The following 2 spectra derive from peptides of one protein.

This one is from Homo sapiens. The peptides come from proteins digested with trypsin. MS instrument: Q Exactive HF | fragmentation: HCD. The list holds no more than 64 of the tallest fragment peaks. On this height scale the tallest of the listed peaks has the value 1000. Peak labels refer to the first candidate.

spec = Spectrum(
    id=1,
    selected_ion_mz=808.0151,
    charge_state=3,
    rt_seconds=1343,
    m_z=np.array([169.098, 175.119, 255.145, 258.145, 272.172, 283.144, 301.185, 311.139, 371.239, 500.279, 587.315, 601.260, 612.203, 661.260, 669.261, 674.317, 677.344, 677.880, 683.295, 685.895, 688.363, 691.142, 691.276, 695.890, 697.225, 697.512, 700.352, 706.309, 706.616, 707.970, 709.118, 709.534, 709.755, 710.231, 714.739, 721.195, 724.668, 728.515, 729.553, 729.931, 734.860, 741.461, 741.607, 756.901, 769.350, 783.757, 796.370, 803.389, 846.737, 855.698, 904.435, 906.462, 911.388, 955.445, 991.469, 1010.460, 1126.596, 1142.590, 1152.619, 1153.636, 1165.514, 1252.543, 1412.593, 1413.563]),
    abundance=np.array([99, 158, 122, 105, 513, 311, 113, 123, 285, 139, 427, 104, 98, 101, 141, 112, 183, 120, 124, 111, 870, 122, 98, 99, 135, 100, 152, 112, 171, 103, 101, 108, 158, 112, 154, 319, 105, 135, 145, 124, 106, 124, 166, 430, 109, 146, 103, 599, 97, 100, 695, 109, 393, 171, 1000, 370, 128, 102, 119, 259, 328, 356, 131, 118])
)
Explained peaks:
  991.469 y9
  688.363 y6
  904.435 y8
  803.389 y7
  272.172 y2
  587.315 y5
  911.388 b7
  1010.460 b8
  1252.543 y11
  1165.514 y10
  283.144 a2
  371.239 y3
  175.119 y1
  500.279 y4
  311.139 b2
  255.145 y2-NH3
  1413.563 b11-H2O
  796.370 b6
Candidate peptides:
* YFNKNEDVC(cam)SC(pam)STDTSEVPR 0.90

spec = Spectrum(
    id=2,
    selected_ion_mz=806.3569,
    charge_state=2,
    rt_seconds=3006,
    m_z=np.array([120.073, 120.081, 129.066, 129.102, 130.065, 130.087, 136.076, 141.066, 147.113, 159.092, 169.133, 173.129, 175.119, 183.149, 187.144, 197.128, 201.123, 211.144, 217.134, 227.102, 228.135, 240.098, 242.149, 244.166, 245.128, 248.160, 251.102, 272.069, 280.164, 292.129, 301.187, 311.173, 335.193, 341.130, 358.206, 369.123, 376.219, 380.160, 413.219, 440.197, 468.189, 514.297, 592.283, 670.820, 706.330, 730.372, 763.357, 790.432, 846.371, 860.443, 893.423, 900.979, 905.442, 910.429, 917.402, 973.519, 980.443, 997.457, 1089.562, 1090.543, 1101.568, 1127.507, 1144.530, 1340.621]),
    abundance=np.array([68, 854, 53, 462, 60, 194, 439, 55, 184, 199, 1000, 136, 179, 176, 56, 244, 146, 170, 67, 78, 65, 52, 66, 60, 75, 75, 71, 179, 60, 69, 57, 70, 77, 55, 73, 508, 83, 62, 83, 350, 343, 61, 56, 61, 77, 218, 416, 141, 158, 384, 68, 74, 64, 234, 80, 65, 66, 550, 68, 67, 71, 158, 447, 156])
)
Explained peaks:
  169.133 PV-CO internal
  120.081 immonium F
  997.457 y9
  369.123 b3
  129.102 y1-H2O
  1144.530 y10
  763.357 y7
  440.197 a4
  468.189 b4
  197.128 PV internal
  910.429 y8
  130.087 y1-NH3
  147.113 y1
  272.069 b2
  1127.507 y10-NH3
  376.219 y3
  706.330 y6
  248.160 y2
  358.206 y3-H2O
  292.129 SFG internal
  980.443 y9-NH3
  670.820 y12++
  592.283 y5
  341.130 a3
Candidate peptides:
* C(cam)Q(-nh3)PVFSFGNSEQTK 0.90

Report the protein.
Nuclear pore complex protein Nup153 (NUP153, P49790).

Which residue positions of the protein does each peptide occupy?
YFNKNEDVCSCSTDTSEVPR (58-77), CQPVFSFGNSEQTK (1129-1142).

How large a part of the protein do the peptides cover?
The covered part amounts to 34 of 1475 residues (2%).